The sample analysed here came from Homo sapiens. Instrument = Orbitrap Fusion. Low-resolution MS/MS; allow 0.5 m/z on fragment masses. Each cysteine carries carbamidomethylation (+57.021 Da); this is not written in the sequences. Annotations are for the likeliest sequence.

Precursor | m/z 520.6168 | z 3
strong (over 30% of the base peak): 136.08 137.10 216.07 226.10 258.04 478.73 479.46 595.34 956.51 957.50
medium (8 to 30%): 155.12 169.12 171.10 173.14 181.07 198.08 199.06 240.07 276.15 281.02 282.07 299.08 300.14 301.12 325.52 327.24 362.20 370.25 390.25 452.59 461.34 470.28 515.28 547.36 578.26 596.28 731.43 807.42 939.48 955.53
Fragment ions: no assignments
Call: not identified
Measured neutral mass: 1558.829 Da